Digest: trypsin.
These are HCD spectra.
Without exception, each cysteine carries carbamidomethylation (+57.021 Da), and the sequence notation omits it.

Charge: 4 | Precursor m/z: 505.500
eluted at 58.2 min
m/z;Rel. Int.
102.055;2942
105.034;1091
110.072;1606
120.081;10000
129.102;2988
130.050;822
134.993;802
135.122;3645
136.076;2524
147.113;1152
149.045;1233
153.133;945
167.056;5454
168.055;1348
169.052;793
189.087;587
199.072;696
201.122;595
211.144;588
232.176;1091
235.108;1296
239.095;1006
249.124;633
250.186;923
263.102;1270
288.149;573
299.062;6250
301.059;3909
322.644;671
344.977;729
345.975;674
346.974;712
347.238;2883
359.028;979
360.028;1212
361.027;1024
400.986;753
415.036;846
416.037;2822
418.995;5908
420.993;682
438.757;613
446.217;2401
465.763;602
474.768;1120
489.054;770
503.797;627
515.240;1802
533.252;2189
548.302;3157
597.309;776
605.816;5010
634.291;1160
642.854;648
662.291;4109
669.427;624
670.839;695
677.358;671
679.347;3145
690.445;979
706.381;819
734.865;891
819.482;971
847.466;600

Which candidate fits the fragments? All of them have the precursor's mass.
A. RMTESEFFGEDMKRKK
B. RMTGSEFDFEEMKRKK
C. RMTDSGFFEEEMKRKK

The answer is B, RMTGSEFDFEEMKRKK.

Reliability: high
Explained peaks: 102.055 imm E | 120.081 imm F | 129.102 y(1)-H2O | 147.113 y(1) | 288.149 b(2) | 322.644 b(6)-H2O++ | 446.217 b(4) | 465.763 y(7)-H2O++ | 474.768 y(7)++ | 515.240 b(5)-H2O | 533.252 b(5) | 548.302 y(8)++ | 605.816 y(9)++ | 662.291 b(6) | 670.839 y(10)-NH3++ | 679.347 y(10)++ | 690.445 y(5) | 734.865 y(11)-H2O++ | 819.482 y(6)